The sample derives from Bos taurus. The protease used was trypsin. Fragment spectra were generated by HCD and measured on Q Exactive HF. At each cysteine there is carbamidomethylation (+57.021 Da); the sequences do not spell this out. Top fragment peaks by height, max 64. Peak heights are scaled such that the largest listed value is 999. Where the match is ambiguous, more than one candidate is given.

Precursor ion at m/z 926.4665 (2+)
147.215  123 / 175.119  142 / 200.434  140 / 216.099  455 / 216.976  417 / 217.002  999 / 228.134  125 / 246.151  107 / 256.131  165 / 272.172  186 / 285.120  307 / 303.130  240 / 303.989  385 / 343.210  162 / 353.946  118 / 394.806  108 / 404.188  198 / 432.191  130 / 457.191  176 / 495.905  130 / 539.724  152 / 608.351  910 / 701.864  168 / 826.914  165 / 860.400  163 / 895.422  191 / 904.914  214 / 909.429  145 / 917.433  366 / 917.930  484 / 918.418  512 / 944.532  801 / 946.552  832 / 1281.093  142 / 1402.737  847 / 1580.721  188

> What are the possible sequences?
SQSFPETEPQLPPAPAR, 99%

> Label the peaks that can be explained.
175.119 -> y1 | 216.099 -> b2 | 246.151 -> y2 | 285.120 -> b3-H2O | 303.130 -> b3 | 343.210 -> y3 | 432.191 -> b4-H2O | 457.191 -> int(PETE) | 608.351 -> y6 | 701.864 -> y13²⁺ | 946.552 -> y9 | 1402.737 -> y13